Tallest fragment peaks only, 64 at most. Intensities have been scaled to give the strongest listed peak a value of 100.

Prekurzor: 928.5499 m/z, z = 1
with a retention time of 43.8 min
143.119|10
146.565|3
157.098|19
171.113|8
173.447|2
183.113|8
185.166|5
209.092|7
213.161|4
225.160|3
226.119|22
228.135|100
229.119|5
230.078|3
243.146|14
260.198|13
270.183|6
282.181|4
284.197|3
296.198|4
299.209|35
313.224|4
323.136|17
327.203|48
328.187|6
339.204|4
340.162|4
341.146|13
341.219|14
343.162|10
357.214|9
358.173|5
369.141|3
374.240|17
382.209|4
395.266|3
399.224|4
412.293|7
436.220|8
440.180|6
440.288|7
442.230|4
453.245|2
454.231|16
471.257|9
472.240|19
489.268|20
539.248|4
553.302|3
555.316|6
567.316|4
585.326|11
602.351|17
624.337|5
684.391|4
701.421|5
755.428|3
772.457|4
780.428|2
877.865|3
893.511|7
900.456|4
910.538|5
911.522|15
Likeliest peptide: GVAVIDNKL
Match probability: 99%
Competing matches: -
Molecular formula: C41H73N11O13
Calculated monoisotopic mass: 927.5389 Da
Cleavages seen: 6 of 8
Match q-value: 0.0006
From protein: Kelch-like protein 4 (KLHL4, Q9C0H6)
Stretches of unproven order: G1-V2, K8-L9
Matched peaks: 228.135 is b3 | 327.203 is b4 | 299.209 is a4 | 489.268 is y4 | 157.098 is b2 | 472.240 is y4-NH3 | 374.240 is y3 | 602.351 is y5 | 911.522 is parent-NH3 | 243.146 is int(NK) | 260.198 is y2 | 585.326 is y5-NH3 | 343.162 is int(IDN) | 143.119 is int(VA-CO) | 471.257 is y4-H2O | 171.113 is int(VA) | 440.288 is b5 | 412.293 is a5 | 270.183 is int(VAV) | 328.187 is int(VID) | 555.316 is b6 | 358.173 is int(DNK) | 229.119 is int(ID) | 185.166 is int(VI-CO) | 910.538 is parent-H2O | 701.421 is y6 | 399.224 is int(AVID) | 213.161 is int(VI) | 442.230 is int(VIDN) | 684.391 is y6-NH3 | 772.457 is y7 | 230.078 is int(DN) | 755.428 is y7-NH3 | 284.197 is int(AVI) | 780.428 is b8-NH3

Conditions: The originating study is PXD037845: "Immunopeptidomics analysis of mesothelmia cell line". The sample was sourced from Homo sapiens. Digestion protocol: none (no protease). Measured on Orbitrap Fusion.